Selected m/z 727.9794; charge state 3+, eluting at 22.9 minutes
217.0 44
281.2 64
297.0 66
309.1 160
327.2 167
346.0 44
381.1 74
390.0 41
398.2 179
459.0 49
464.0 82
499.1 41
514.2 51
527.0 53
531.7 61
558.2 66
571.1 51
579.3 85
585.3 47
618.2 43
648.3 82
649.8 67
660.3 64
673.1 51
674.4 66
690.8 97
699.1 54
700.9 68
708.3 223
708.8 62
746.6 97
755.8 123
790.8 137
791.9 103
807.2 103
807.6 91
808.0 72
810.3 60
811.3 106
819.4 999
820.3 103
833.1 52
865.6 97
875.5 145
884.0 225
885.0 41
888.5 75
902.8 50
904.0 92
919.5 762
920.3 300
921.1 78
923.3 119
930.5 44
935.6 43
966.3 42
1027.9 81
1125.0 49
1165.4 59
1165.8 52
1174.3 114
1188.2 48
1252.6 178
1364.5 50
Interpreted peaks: y15++ 819.4; y17++ 919.5; y16++ 884.0; y6 708.3; b4-H2O 398.2; y11 1252.6; b3-H2O 327.2; y14++ 790.8; y13++ 755.8; y7 807.2; y12++ 690.8; y13-H2O++ 746.6; y5 579.3; y4 464.0; y10 1165.4; b7 673.1; b6-NH3 585.3; b9 930.5; b2 217.0; y8 935.6
Best match: ESQAEGAEKSDDQVEDESTK - almost certain, 99%
Modifications: none | Molecular formula: C85H136N24O43 | Calculated monoisotopic mass: 2180.9193 Da | Share of listed intensity explained: 53% | Cleavages seen: 14 of 19 | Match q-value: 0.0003 | Order not fixed by the main ion series: E1-S2, E17-K20

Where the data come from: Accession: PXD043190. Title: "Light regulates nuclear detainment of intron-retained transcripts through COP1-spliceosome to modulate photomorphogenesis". Sampled organism(s): Arabidopsis thaliana. Immunoprecipitation of tagged DCS proteins, on-bead Lys-C/trypsin digestion, StageTip cleanup; Easy-nLC 1200 with a 35 cm C18 column, 75 min gradient; Orbitrap Eclipse DDA with HCD fragmentation and ion-trap MS2. Conditions of this sample: genotype: DCS5 overexpression (YFP tag); treatment: immunoprecipitation bait DCS5 (YFP tag). Peptides were generated by digestion with trypsin. The peptide ions were fragmented by HCD. Fragment m/z values are accurate only to about 0.5.